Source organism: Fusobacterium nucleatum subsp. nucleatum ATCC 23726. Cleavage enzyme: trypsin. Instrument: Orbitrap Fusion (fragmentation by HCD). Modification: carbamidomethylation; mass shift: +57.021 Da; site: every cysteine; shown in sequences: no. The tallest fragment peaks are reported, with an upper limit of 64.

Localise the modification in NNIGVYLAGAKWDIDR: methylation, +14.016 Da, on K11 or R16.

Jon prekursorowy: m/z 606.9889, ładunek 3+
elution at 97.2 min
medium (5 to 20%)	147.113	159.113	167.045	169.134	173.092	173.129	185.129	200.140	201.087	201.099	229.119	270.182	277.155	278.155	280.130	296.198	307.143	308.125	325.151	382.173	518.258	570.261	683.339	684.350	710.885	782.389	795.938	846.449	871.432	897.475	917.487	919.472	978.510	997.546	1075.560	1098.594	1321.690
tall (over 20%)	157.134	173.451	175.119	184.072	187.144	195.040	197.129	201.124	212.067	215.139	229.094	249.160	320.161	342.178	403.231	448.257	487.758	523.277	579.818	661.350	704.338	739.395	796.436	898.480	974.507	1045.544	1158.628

Supporting ion data: y1 at 175.119, y3 at 403.231 and y5 at 704.338. Fit: K11, not R16. The position is K11, as in NNIGVYLAGAK(me)WDIDR.

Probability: 90%
Fragment ions: 175.119: y1, 403.231: y3, 518.258: y4, 704.338: y5, 846.449: y6, 917.487: y7, 974.507: y8, 487.758: y8(2+), 1045.544: y9, 523.277: y9(2+), 1158.628: y10, 579.818: y10(2+), 1321.690: y11, 661.350: y11(2+), 710.885: y12(2+), 739.395: y13(2+), 795.938: y14(2+), 229.094: b2, 342.178: b3, 212.067: b2-NH3, 325.151: b3-NH3, 382.173: b4-NH3, 1098.594: b11-NH3, 201.099: a2, 157.134: int. LA-CO, 185.129: int. LA, 201.124: int. DI-CO, 229.119: int. DI, 249.160: int. YL-CO, 270.182: int. IGV, 277.155: int. YL, 320.161: int. GVY, 796.436: y14(2+)+i